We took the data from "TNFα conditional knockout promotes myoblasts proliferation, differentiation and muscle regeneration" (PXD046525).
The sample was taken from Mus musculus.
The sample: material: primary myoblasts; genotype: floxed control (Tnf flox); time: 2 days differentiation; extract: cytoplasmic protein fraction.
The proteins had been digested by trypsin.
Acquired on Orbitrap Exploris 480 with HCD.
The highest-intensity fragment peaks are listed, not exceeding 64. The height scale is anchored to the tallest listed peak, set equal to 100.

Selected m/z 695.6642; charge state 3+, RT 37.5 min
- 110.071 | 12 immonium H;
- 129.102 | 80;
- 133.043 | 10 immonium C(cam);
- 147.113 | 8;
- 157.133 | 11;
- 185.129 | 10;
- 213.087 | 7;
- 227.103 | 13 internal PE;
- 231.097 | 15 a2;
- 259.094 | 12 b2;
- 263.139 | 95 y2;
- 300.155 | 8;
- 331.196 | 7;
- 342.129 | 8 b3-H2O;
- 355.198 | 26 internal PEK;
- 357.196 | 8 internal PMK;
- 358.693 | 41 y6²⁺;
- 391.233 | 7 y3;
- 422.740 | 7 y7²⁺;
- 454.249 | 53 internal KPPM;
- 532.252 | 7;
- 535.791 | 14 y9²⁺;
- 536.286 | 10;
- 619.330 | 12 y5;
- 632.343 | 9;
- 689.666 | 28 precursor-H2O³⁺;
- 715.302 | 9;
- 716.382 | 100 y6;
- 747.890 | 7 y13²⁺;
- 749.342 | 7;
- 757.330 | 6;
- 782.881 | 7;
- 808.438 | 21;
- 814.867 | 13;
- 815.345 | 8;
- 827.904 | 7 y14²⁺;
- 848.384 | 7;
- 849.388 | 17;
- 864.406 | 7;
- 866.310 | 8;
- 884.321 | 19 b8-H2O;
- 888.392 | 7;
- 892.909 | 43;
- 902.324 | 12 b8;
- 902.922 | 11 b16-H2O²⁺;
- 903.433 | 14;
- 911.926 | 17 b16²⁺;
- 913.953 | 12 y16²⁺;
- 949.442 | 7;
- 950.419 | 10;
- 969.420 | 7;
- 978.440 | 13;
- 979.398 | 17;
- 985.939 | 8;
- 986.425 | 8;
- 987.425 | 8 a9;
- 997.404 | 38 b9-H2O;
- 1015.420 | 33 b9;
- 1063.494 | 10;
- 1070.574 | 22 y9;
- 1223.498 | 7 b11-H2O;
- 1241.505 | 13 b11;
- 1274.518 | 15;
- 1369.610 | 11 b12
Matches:
- EETAC(cam)HSSLPEKPPMKPF - 99%
PTMs: carbamidomethylation on C5
Precursor mass error: +0.0 ppm
Matched intensity: 61%
Bond coverage: 10 of 17
Protein: Immunoglobulin-binding protein 1 (Igbp1, Q61249)
Organism: Mus musculus
Precursor neutral mass: 2083.971 Da
Order not fixed by the main ion series: T3-A4, H6-S8, P10-E11, P14-M15, P17-F18